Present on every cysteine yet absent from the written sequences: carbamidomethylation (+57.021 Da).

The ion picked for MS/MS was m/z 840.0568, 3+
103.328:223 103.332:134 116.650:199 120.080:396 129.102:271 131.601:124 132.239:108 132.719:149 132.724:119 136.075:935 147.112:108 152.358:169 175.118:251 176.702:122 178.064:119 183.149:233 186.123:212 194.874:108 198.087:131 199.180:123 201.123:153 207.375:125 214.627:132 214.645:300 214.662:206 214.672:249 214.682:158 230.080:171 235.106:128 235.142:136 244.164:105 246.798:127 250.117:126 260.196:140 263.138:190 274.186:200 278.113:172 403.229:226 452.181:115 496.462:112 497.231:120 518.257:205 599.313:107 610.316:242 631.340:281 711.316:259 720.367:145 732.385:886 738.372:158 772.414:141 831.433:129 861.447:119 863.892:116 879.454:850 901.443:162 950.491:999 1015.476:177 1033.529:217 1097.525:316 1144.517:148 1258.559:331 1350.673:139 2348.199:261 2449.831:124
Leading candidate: LN[Deamidated]GGGPLGAYNENYM[Oxidation]AFTLDEVR
Estimated confidence: 95%
Modifications: deamidation on N2 and oxidation on M15
Chemical formula: C110H164N28O38S
Error: +0.1 ppm
Source protein: Uncharacterized protein (AWC38_SpisGene13927, A0A2B4RVF2)
Organism: Stylophora pistillata
Stretches of unproven order: L1-P6, G8-A9
What each peak is: 175.118 y1; 274.186 y2; 403.229 y3; 518.257 y4; 631.340 y5; 732.385 y6; 879.454 y7; 950.491 y8; 1097.525 y9; 497.231 b6; 610.316 b7; 738.372 b9; 901.443 b10; 1015.476 b11; 1144.517 b12; 1258.559 b13; 861.447 y7-H2O; 1033.529 y9-CH4SO; 720.367 b9-H2O; 201.123 a2; 235.106 internal AY; 250.117 internal YN-CO; 278.113 internal YN; 120.080 imm. F; 136.075 imm. Y

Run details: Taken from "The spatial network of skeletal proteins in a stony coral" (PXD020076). The sample analysed here came from Stylophora pistillata. Peptides were generated by digestion with trypsin. MS instrument: Q Exactive HF.